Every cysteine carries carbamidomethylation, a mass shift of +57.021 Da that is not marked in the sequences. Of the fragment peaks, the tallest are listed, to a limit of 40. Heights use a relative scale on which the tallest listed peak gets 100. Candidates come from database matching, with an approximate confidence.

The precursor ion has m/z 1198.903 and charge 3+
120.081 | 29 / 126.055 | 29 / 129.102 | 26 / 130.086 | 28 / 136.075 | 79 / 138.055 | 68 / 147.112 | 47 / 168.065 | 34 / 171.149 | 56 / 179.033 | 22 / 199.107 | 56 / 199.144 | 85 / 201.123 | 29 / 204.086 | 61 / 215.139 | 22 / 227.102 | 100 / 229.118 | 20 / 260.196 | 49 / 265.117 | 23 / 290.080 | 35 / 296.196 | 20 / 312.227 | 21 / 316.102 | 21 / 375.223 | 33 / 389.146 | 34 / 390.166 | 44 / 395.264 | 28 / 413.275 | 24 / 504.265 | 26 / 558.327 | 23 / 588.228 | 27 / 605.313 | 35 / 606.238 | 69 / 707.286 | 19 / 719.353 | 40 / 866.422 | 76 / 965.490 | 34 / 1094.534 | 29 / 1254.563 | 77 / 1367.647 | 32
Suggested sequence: VVLTYSTEASDLETPEYTDLICEVFNTEDLK
How sure: 90%
Could also be: n/a
Mods: only the fixed ones | Calculated mass: 3593.6859 Da | Matched intensity: 81% | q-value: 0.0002 | Protein: Histidine-rich glycoprotein (Hrg, Q99PS8) | Residues: 218-248 | Residues whose order the peaks leave open: Y5-L20
Fragment annotation:
147.112	y1
260.196	y2
375.223	y3
504.265	y4
605.313	y5
719.353	y6
866.422	y7
965.490	y8
1094.534	y9
1254.563	y10
1367.647	y11
199.144	b2
312.227	b3
413.275	b4
129.102	y1-H2O
130.086	y1-NH3
395.264	b4-H2O
558.327	b5-H2O
171.149	a2
199.107	internal TP
201.123	internal DL-CO
215.139	internal LT
227.102	internal PE
229.118	internal DL
265.117	internal TY
290.080	internal CE
389.146	internal CEV
390.166	internal PEY
606.238	internal PEYTD
120.081	immonium F
136.075	immonium Y

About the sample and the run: Source organism: Rattus norvegicus. Experimental condition: method: nanoLC-MS/MS, data-dependent acquisition, label-free. Digested with trypsin.